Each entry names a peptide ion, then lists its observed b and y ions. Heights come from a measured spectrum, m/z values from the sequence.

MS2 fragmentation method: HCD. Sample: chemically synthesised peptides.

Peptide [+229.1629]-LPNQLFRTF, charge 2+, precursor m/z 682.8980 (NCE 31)
343.254  12% <b1>
549.835  4% <b7(2+)>
600.359  1% <b8(2+)>
682.409  9% <b4>
683.388  100% <y5>
795.493  3% <b5>
942.561  1% <b6>
1022.542  18% <y8>

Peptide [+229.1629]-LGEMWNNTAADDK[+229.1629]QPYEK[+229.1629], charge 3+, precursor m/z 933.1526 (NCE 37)
343.254  32% <b1>
376.276  51% <y1>
400.276  14% <b2>
505.318  21% <y2>
529.318  58% <b3>
625.879  54% <y6(2+)>
660.359  43% <b4>
668.382  12% <y3>
683.393  30% <y7(2+)>
740.906  5% <y8(2+)>
765.434  100% <y4>
776.425  4% <y9(2+)>
811.943  5% <y10(2+)>
846.438  20% <b5>
862.467  5% <y11(2+)>
893.493  10% <y5>
919.488  6% <y12(2+)>
952.982  9% <b13(2+)>
960.481  20% <b6>
976.510  6% <y13(2+)>
1017.012  13% <b14(2+)>
1065.538  6% <b15(2+)>
1069.550  6% <y14(2+)>
1074.524  14% <b7>
1135.070  4% <y15(2+)>
1175.572  9% <b8>
1228.102  3% <y17(2+)>
1246.609  7% <b9>
1250.751  6% <y6>
1317.646  4% <b10>
1365.778  4% <y7>
1432.673  10% <b11>
1480.805  4% <y8>
1547.700  15% <b12>
1551.842  4% <y9>
1622.879  2% <y10>

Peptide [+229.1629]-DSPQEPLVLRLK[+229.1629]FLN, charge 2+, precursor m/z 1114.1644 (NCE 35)
345.197  100% <b1>
432.229  59% <b2>
657.341  24% <b4>
682.890  8% <b10(2+)>
721.476  20% <y10(2+)>
786.383  56% <b5>
863.555  5% <y5>
898.553  12% <y13(2+)>
918.061  24% <b12(2+)>
942.069  86% <y14(2+)>
991.596  27% <b13(2+)>
996.520  7% <b7>
1048.138  35% <b14(2+)>
1095.588  10% <b8>
1441.946  30% <y10>
1796.100  9% <y13>
1883.132  9% <y14>

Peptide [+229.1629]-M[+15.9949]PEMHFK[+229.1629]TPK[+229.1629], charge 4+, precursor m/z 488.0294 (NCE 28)
237.168  3% <y2(2+)>
376.276  7% <y1>
377.206  10% <b1>
405.925  30% <y6(3+)>
436.204  24% <b5(2+)>
449.605  48% <y7(3+)>
459.247  11% <b7(3+)>
466.321  51% <y4(2+)>
473.328  41% <y2>
492.930  24% <b8(3+)>
509.738  3% <b6(2+)>
524.971  6% <y9(3+)>
539.855  100% <y5(2+)>
574.376  8% <y3>
603.301  22% <b3>
608.384  26% <y6(2+)>
673.905  8% <y7(2+)>
734.341  15% <b4>
786.952  2% <y9(2+)>
871.400  1% <b5>